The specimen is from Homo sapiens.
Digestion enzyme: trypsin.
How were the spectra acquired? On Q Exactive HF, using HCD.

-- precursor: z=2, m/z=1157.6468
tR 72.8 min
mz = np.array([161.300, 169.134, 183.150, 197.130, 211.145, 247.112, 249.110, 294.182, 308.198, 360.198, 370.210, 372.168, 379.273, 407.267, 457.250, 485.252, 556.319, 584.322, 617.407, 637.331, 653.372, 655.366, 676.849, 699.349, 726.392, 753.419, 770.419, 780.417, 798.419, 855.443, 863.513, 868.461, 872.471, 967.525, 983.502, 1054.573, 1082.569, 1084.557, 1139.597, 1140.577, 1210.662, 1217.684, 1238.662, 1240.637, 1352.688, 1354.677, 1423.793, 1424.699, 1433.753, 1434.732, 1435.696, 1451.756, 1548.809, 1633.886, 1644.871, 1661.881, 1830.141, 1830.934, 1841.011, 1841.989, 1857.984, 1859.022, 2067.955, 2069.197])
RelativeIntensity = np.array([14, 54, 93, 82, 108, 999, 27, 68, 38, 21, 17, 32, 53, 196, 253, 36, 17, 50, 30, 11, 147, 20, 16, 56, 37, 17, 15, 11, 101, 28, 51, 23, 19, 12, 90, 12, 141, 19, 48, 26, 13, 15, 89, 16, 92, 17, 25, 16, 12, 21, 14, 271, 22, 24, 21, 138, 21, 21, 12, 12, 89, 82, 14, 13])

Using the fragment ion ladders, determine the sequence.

The precursor ion at m/z 1157.6468 carries charge 2+, so its neutral mass is 2313.279 Da.

Take water plus a proton (19.018) as the start and read the y series from the C-terminus:
y2 247.112: +228.094 = a gap that could be D + L/I, or E + V, or M + P, or N + N
y3 360.198: +113.086 = L/I
y4 457.250: +97.052 = P
y5 556.319: +99.069 = V
y6 653.372: +97.053 = P
y8 863.513: +210.141 = a gap that could be L/I + P
Taking the last y ion from MH+ leaves 1450.77 = residues left unassigned

b ladder as read from the N-terminus, with a proton (1.007) as the base:
b? 372.168: +371.161 = residues left unassigned
b? 485.252: +113.084 = L/I
b? 584.322: +99.070 = V
b? 699.349: +115.027 = D
b? 798.419: +99.070 = V
b? 855.443: +57.024 = G
b? 983.502: +128.059 = Q
b? 1082.569: +99.067 = V
b? 1139.597: +57.028 = G
b? 1238.662: +99.065 = V
b? 1352.688: +114.026 = N
b? 1451.756: +99.068 = V
b? 1548.809: +97.053 = P

Between the cleavages of b 1548.809 and y 653.372, by the precursor mass: 113.11 = L/I

That gives [gap 371.161]LVDVGQVGVNVPLPVPL[gap 228.094]; these steps do not settle the rest. I and L are not distinguished.

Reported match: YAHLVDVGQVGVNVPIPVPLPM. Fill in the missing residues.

371.161: YAH, 371.159 by calculation
228.094: PM, 228.093 by calculation
Peptide mass: 2313.256 Da (calculated).

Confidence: almost certain
Fragment annotation: 247.112 = y2; 1451.756 = b14; 457.250 = y4; 407.267 = int VPIP; 653.372 = y6; 1082.569 = b10; 211.145 = int PI; 798.419 = b7; 183.150 = int PI-CO; 1352.688 = b13; 983.502 = b9; 1238.662 = b12; 197.130 = int VP; 294.182 = int PVP; 699.349 = b6; 169.134 = int VP-CO; 863.513 = y8; 584.322 = b5; 1139.597 = b11; 308.198 = int PIP; 726.392 = b14++; 485.252 = b4; 372.168 = b3; 617.407 = int PIPVPL; 855.443 = b8; 1548.809 = b15; 360.198 = y3; 1644.871 = b16-NH3; 1434.732 = b14-NH3; 556.319 = y5; 370.210 = int VGVN; 676.849 = b13++; 770.419 = a7; 1210.662 = a12; 1841.011 = b18-NH3; 1433.753 = b14-H2O; 1054.573 = a10; 780.417 = b7-H2O